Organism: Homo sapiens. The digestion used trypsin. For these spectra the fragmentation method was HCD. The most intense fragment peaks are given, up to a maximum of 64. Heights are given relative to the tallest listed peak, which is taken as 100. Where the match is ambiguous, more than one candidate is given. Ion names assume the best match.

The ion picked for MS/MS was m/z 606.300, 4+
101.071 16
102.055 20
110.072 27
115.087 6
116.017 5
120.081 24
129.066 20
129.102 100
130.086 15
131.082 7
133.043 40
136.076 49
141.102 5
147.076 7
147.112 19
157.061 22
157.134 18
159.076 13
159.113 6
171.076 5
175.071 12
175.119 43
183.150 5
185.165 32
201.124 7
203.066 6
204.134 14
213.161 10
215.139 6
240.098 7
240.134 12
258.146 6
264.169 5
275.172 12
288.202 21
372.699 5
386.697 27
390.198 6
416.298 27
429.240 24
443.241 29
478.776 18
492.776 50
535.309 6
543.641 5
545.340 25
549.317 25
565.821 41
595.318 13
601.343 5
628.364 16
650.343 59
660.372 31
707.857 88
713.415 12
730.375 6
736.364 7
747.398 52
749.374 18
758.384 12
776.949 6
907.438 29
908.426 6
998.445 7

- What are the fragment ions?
  102.055 (imm. E); 133.043 (imm. C(cam)); 175.071 (int(SD-CO)); 175.119 (y1); 185.165 (int(IV-CO)); 201.124 (int(LS)); 203.066 (int(SD)); 213.161 (int(IV)); 240.134 (int(EK-H2O)); 258.146 (int(EK)); 264.169 (y4-H2O^2+); 288.202 (y2); 386.697 (b6^2+); 416.298 (y3); 443.241 (b7^2+); 492.776 (b8^2+); 545.340 (y4); 549.317 (b9^2+); 650.343 (b11^2+); 660.372 (y5); 707.857 (b12^2+); 730.375 (y6-NH3); 747.398 (y6); 749.374 (b13-H2O^2+); 758.384 (b13^2+); 907.438 (y7)

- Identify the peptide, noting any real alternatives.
  RREAVC[Carbamidomethyl]IVLSDDTC[Carbamidomethyl]SDEKIR (confidence 0.99)

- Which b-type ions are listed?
  b6, b7, b8, b9, b11, b12 and b13.

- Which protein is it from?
  Transitional endoplasmic reticulum ATPase (VCP, P55072), residues 64 to 83.